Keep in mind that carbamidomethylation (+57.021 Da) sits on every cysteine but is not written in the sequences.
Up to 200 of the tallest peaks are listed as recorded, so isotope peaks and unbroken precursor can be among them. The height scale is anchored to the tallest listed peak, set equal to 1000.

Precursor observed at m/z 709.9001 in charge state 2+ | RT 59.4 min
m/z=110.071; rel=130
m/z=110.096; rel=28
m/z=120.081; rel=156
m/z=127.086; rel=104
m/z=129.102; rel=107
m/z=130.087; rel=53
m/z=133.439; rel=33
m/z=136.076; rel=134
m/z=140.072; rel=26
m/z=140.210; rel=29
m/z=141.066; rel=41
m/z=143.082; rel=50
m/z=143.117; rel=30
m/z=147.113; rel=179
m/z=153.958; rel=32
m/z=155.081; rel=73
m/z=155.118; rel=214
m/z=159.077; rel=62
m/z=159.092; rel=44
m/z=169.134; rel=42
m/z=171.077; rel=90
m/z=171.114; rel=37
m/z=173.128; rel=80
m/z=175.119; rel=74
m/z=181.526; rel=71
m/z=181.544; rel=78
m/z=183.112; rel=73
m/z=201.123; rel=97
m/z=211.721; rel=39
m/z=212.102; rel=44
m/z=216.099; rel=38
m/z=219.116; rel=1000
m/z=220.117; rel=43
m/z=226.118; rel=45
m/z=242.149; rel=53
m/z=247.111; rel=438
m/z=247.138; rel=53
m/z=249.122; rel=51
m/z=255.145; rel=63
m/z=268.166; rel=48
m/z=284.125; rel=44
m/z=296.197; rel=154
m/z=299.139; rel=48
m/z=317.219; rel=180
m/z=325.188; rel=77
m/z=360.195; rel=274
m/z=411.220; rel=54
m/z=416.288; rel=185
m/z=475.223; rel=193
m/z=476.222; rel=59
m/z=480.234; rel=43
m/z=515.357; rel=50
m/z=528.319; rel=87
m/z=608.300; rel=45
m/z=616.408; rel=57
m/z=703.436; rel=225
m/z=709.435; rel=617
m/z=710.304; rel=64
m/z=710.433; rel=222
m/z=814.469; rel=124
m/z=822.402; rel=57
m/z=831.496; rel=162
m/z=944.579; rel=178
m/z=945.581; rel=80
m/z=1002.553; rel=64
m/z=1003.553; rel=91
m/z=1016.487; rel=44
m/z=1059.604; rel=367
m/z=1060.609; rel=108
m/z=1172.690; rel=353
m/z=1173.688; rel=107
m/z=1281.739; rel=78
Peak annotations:
  147.113 y1
  317.219 y3
  416.288 y4
  515.357 y5
  616.408 y6
  703.436 y7
  831.496 y8
  944.579 y9
  1059.604 y10
  1172.690 y11
  247.111 b2
  360.195 b3
  475.223 b4
  129.102 y1-18
  130.087 y1-17
  814.469 y8-17
  183.112 b2-64
  296.197 b3-64
  219.116 a2
  143.117 GL-28 internal
  171.114 GL internal
  173.128 TV-28 internal
  201.123 TV internal
  216.099 QS internal
  242.149 LQ internal
  220.117 a2+i
  476.222 b4+i
  945.581 y9+i
  1060.609 y10+i
  1173.688 y11+i
Candidates, best first:
1. M[+15.9949]VLDLQSTVVGLK 99%
Molecular formula: C62H111N15O20S | Calculated monoisotopic mass: 1417.7851 Da | Mass error: +0.4 ppm | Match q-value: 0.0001 | From protein: EMILIN-2 (Emilin2, Q8K482) | Location: 200-212 | Neutral mass: 1417.786 Da | Residues the ladder does not order: M1-V2, G11-L12

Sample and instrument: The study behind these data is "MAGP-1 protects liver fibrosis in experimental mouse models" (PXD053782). The sample was prepared from Mus musculus. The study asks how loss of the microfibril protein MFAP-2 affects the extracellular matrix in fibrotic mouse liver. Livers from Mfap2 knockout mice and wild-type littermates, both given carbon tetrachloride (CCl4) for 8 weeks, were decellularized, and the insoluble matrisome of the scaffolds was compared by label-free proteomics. Conditions of this sample: material: liver extracellular matrix scaffold; genotype: wild type (Mfap2+/+ littermate); treatment: carbon tetrachloride (CCl4) injection; time: 8 weeks of CCl4; extract: decellularized insoluble matrix, in-solution digest. Proteins were digested with trypsin. Acquisition: HCD on LTQ Orbitrap Elite.